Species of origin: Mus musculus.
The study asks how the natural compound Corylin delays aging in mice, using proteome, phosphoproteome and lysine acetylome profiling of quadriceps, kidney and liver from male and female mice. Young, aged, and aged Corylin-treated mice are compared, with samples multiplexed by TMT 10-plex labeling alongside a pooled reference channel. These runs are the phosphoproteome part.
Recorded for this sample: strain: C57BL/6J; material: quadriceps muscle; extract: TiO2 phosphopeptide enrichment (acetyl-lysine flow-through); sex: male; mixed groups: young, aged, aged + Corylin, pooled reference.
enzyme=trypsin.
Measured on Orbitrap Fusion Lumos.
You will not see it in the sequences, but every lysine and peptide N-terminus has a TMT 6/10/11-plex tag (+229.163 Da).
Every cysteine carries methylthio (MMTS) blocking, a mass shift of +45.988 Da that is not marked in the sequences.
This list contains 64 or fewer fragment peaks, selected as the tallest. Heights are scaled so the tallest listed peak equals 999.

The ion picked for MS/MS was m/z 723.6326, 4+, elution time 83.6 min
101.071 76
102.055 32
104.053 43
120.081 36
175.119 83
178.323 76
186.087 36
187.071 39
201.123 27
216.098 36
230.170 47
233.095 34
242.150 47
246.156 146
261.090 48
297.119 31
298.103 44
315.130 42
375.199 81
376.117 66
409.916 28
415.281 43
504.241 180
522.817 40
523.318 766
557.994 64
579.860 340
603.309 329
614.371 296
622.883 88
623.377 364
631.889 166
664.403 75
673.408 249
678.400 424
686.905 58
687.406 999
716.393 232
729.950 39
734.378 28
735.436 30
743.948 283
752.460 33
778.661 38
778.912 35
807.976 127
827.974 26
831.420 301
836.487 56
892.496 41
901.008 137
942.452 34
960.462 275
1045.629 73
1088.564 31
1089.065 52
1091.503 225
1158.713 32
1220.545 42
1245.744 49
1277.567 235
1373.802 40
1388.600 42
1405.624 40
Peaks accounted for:
175.119: y1 +R
246.156: y2 +A
375.199: y3 +E
504.241: y4 +Q[Deamidated]
603.309: y5 +V
716.393: y6 +I
831.420: y7 +D
960.462: y8 +E
1091.503: y9 +M
1220.545: y10 +E
1277.567: y11 +G
1405.624: y12 +Q
415.281: b3++ +KLE
1045.629: b5 +TD
523.318: b5++
1158.713: b6 +I
579.860: b6++
1245.744: b7 +S
623.377: b7++
1373.802: b8 +Q
687.406: b8++
743.948: b9++ +I
807.976: b10++ +Q
836.487: b11++ +G
901.008: b12++ +E
1088.564: b15++ +MED
942.452: y8-H2O
1388.600: y12-NH3
614.371: b7-H2O++
678.400: b8-H2O++
735.436: b9-NH3++
827.974: b11-NH3++
892.496: b12-NH3++
186.087: QG internal
187.071: GE internal
201.123: IS internal
216.098: SQ internal
233.095: EM-CO internal
242.150: QI internal
261.090: EM internal
297.119: QGE-H2O internal
315.130: QGE internal
376.117: MED internal
101.071: immonium Q
102.055: immonium E
104.053: immonium M
230.170: cleaved tag
1089.065: b15++ 13C
Peptide call: KLETDISQIQGEMEDIVQ[Deamidated]EAR
How sure: 99%
Modified residues: deamidation on Q18; Elemental formula: C117[13C]8H209N29[15N]2O44S; Calculated monoisotopic mass: 2890.4999 Da; Precursor mass error: +0.5 ppm; Explained intensity: 87%; Cleavages seen: 17 of 20; Neutral mass: 2890.501 Da